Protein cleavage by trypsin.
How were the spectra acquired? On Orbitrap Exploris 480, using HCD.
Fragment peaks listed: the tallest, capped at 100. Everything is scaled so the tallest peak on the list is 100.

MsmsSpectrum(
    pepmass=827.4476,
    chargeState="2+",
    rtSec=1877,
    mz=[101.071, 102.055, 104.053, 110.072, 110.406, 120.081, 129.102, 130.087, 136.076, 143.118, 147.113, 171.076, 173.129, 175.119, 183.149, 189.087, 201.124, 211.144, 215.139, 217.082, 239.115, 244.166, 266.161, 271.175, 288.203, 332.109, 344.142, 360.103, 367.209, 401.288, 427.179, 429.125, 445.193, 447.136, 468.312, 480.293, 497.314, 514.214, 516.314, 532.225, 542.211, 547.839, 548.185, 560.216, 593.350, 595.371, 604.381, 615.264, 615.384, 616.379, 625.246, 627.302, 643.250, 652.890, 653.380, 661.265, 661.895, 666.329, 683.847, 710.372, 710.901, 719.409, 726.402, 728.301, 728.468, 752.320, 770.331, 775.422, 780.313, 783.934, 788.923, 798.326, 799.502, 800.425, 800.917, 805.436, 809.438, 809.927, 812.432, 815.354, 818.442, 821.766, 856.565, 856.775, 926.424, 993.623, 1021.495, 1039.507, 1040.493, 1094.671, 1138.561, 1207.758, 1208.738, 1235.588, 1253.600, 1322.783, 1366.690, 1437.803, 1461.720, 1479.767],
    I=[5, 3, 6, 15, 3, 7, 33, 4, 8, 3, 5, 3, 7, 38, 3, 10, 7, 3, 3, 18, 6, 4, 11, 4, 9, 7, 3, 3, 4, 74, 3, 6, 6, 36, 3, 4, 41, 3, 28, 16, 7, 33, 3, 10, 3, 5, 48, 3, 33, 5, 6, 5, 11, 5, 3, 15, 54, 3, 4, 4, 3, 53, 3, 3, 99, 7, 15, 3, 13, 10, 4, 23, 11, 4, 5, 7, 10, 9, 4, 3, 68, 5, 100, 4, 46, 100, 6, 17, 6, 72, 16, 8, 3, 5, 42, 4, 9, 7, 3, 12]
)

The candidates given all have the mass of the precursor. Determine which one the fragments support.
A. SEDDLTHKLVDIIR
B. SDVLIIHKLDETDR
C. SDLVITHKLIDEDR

Choice A (SEDDLTHKLVDIIR). Compare the matched b and y ions: 31 for A, 4 for B and 4 for C.

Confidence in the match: very strong, 99%
Fragment annotation:
mz,ion
175.119,y1 +R
288.203,y2 +I
401.288,y3 +I
516.314,y4 +D
615.384,y5 +V
728.468,y6 +L
856.565,y7 +K
993.623,y8 +H
497.314,y8 2+
1094.671,y9 +T
547.839,y9 2+
1207.758,y10 +L
604.381,y10 2+
1322.783,y11 +D
661.895,y11 2+
1437.803,y12 +D
719.409,y12 2+
783.934,y13 2+ +E
217.082,b2 +SE
332.109,b3 +D
447.136,b4 +D
560.216,b5 +L
661.265,b6 +T
798.326,b7 +H
926.424,b8 +K
1039.507,b9 +L
1253.600,b11 +VD
627.302,b11 2+
1366.690,b12 +I
683.847,b12 2+
1479.767,b13 +I
271.175,y2-NH3
595.371,y10-H2O 2+
652.890,y11-H2O 2+
653.380,y11-NH3 2+
710.901,y12-NH3 2+
775.422,y13-NH3 2+
429.125,b4-H2O
542.211,b5-H2O
780.313,b7-H2O
1021.495,b9-H2O
1235.588,b11-H2O
189.087,a2
532.225,a5
770.331,a7
818.442,p-H2O 2+
215.139,internal-LT
239.115,internal-TH
266.161,internal-HK
360.103,internal-EDD
367.209,internal-THK
445.193,internal-DDLT
480.293,internal-LTHK
102.055,imm(E)
110.072,imm(H)